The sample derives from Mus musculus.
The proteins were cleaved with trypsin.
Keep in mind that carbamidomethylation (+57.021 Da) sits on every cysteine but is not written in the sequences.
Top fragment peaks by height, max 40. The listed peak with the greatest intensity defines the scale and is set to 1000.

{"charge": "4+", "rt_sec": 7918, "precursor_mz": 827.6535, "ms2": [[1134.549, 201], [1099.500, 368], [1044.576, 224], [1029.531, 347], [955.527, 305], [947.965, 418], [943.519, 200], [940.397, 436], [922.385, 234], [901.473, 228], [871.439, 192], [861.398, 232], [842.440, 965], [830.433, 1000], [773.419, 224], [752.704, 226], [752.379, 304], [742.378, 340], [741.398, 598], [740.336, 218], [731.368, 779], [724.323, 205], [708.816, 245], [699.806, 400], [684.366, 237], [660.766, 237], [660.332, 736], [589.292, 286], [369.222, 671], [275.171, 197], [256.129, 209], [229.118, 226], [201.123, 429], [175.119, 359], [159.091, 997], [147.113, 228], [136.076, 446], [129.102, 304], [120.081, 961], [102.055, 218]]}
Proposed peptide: EVWGTNALVEWQPPKDDGNSEITGYFVQK (highly likely)
Monoisotopic mass: 3306.5833 Da
Precursor mass error: +0.5 ppm
Matched intensity: 44%
Bonds covered: 9 of 28
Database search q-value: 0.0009
Protein match: Myosin-binding protein C, fast-type (Mybpc2, Q5XKE0)
Protein positions: 938-966
Taxon: Mus musculus
Neutral mass: 3306.585 Da
Residues whose order the peaks leave open: E1-V2, W3-L8, V9-Q12, P13-E21, Y25-V27
Explained peaks:
m/z 147.113: y1 +K
m/z 275.171: y2 +Q
m/z 684.366: y5 +YFV
m/z 741.398: y6 +G
m/z 842.440: y7 +T
m/z 955.527: y8 +I
m/z 947.965: y17++
m/z 229.118: b2 +EV
m/z 871.439: b8
m/z 129.102: y1-H2O
m/z 740.336: b7-H2O
m/z 102.055: a1
m/z 201.123: a2
m/z 120.081: F immonium
m/z 136.076: Y immonium
m/z 159.091: W immonium